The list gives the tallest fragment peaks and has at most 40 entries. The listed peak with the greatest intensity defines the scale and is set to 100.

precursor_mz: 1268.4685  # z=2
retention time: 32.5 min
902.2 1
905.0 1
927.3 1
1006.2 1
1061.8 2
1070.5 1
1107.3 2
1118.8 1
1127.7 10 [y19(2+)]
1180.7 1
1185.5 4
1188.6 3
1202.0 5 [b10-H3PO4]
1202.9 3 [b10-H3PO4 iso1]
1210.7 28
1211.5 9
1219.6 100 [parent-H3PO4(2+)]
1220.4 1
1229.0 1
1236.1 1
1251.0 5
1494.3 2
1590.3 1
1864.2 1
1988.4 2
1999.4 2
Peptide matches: {"S[Phospho]DNEEEEEEEEEEEAESTKGK": "85%"}
Elemental formula: C95H147N24O55P; Matched intensity: 62%; Protein's organism: Mus musculus; Measured neutral mass: 2534.922 Da; Residues whose order the peaks leave open: S1-D2, N3-K21

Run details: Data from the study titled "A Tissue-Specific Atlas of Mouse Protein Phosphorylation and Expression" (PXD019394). Sample species: Mus musculus. Sample conditions: run type: fraction series; material: testis; extract: phosphopeptides, SCX-IMAC enrichment; fraction: 10. The proteins underwent trypsin digestion. The fragmentation method was CID, and the measurements were made on LTQ Orbitrap. Fragments were measured at unit resolution, so match them within 0.5 m/z.